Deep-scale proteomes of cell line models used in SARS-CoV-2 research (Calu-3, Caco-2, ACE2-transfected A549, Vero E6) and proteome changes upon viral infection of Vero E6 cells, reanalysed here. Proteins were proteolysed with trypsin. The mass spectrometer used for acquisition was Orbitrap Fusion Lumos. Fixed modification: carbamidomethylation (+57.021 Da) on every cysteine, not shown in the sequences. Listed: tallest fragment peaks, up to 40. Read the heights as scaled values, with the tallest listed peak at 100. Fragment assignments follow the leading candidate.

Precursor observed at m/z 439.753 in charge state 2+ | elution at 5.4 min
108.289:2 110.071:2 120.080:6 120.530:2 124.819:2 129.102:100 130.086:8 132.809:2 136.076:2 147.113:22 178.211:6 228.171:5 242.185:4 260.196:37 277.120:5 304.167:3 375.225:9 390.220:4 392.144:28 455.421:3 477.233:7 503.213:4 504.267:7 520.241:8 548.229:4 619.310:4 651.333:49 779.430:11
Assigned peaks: 129.102 is y1-H2O+ | 651.333 is y5+ | 260.196 is y2+ | 392.144 is int. FED | 147.113 is y1+ | 779.430 is y6+ | 375.225 is y3+ | 520.241 is int. KFED | 130.086 is y1-NH3+ | 504.267 is y4+ | 120.080 is imm F | 228.171 is b2+ | 277.120 is int. FE | 390.220 is y6++ | 619.310 is b5+ | 242.185 is y2-H2O+
Interpretation: VKFEDIK (confidence 0.99)
Modified residues: none; Chemical formula: C41H67N9O12; Bond coverage: 6 of 6; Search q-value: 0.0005; Measured neutral mass: 877.491 Da